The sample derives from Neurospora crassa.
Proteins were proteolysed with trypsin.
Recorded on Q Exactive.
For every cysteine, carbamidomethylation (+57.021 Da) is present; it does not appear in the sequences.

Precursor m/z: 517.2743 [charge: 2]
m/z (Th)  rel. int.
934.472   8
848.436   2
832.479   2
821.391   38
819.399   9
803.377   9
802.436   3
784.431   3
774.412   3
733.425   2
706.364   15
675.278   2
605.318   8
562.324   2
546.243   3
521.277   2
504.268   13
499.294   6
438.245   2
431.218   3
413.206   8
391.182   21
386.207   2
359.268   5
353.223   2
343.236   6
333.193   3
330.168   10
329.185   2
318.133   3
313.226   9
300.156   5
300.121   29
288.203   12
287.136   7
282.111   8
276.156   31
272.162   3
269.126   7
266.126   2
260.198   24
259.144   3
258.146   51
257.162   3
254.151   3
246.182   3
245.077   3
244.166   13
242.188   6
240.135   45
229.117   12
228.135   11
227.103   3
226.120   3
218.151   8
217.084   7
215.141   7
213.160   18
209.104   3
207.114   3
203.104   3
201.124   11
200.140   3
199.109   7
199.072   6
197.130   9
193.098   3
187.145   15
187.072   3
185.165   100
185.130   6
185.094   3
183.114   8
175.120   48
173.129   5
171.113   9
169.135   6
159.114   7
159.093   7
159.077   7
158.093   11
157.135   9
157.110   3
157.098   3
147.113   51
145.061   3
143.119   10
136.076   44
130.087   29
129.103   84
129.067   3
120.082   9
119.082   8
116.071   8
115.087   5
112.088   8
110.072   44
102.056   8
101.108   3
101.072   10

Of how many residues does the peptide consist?
9 amino acid residues.

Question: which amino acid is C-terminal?
K, that is, lysine.

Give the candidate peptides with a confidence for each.
VIDTTLDEK
Match confidence: confident, 99%

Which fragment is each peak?
147.113 → y1
276.156 → y2
391.182 → y3
504.268 → y4
605.318 → y5
706.364 → y6
821.391 → y7
934.472 → y8
213.160 → b2
129.103 → y1-18
130.087 → y1-17
258.146 → y2-18
803.377 → y7-18
185.165 → a2
300.121 → internal-DTT-18
318.133 → internal-DTT
330.168 → internal-IDT
431.218 → internal-IDTT
101.108 → immonium K
102.056 → immonium E